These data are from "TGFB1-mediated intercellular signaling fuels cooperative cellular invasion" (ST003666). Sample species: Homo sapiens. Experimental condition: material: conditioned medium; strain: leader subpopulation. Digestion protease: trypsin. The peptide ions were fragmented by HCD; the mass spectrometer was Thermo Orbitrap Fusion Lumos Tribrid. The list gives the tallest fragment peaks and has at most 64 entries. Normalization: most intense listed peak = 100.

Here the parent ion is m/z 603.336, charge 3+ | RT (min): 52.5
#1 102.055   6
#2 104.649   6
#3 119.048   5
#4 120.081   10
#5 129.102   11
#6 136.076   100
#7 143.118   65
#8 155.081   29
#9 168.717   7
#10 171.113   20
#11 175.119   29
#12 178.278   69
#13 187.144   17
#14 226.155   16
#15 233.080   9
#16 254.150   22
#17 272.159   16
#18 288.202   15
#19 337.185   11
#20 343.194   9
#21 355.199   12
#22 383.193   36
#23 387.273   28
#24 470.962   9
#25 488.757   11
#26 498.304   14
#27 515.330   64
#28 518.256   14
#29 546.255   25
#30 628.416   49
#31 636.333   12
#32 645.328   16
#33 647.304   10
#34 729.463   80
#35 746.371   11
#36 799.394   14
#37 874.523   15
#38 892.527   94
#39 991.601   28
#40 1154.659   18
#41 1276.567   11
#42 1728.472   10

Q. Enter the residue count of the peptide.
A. Length: 16 residues.

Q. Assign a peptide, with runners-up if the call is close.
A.
1. GLTPGVEYVYTIQVLR | 99%

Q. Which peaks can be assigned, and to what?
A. y1 at 175.119, y2 at 288.202, y3 at 387.273, y4 at 515.330, y5 at 628.416, y6 at 729.463, y7 at 892.527, y8 at 991.601, y9 at 1154.659, b2 at 171.113, b3 at 272.159, y4-NH3 at 498.304, y7-H2O at 874.523, b3-H2O at 254.150, b7-H2O at 636.333, b8-H2O at 799.394, a2 at 143.118, int. PG at 155.081, int. TPGV at 355.199, int. PGVE at 383.193, int. PGVEY at 546.255, int. PGVEYV at 645.328, immonium E at 102.055, immonium Y at 136.076